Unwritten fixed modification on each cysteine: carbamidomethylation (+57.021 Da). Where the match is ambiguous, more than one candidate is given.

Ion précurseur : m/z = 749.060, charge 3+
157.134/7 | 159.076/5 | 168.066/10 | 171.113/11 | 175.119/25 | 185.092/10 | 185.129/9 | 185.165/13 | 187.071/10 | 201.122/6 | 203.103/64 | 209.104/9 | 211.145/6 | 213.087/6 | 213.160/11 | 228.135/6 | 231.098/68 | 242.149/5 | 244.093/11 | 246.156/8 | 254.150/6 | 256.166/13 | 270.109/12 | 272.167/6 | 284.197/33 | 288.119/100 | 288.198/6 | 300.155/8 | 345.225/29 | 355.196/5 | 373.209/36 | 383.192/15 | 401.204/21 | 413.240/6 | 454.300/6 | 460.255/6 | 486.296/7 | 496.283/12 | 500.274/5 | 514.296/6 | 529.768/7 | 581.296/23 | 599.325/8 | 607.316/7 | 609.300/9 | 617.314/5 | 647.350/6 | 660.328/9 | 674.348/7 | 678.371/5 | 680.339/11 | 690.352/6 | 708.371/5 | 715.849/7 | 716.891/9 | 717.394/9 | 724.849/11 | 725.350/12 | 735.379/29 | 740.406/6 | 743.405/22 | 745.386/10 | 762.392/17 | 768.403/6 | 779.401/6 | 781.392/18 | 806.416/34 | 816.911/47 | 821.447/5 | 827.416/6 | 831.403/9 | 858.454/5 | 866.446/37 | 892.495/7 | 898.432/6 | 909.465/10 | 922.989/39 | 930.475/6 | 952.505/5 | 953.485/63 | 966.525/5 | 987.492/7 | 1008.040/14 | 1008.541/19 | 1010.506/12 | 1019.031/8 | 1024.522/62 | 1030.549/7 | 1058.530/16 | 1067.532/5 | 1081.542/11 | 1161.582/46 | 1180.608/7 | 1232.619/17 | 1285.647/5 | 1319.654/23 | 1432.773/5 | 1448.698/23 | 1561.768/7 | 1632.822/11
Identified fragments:
* 175.119 = y1
* 246.156 = y2
* 345.225 = y3
* 460.255 = y4
* 607.316 = y5
* 735.379 = y7
* 806.416 = y8
* 953.485 = y9
* 1024.522 = y10
* 1161.582 = y11
* 581.296 = y11(2+)
* 1232.619 = y12
* 1319.654 = y13
* 660.328 = y13(2+)
* 1448.698 = y14
* 724.849 = y14(2+)
* 1561.768 = y15
* 781.392 = y15(2+)
* 1632.822 = y16
* 816.911 = y16(2+)
* 866.446 = y17(2+)
* 922.989 = y18(2+)
* 1008.040 = y20(2+)
* 231.098 = b2
* 288.119 = b3
* 401.204 = b4
* 715.849 = y14-H2O(2+)
* 213.087 = b2-H2O
* 270.109 = b3-H2O
* 383.192 = b4-H2O
* 496.283 = b5-H2O
* 203.103 = a2
* 373.209 = a4
* 157.134 = int. AI-CO
* 159.076 = int. SA
* 171.113 = int. GI
* 185.129 = int. AI
* 185.165 = int. LV-CO
* 187.071 = int. EG
* 209.104 = int. AH
* 213.160 = int. LV
* 284.197 = int. GIL
* 300.155 = int. EGI
* 413.240 = int. EGIL
* 725.350 = y14(2+) iso1
* 1008.541 = y20(2+) iso1
Interpretation: TEGILVAIESAHAFAGAFDVAR
ID confidence: 0.99
Close rivals: n/a
Mods: none
Monoisotopic mass: 2244.1539 Da
Cleavages seen: 19 of 21
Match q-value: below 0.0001
Measured neutral mass: 2244.158 Da
Residues whose order the peaks leave open: T1-E2, G16-A17

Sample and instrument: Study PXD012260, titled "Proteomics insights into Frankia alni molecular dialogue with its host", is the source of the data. The specimen is from Frankia alni ACN14a. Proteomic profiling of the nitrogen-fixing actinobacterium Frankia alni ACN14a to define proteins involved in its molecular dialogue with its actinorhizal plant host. Sample conditions: strain: ACN14a. Digestion was done with trypsin. Tandem mass spectra were obtained on Q Exactive.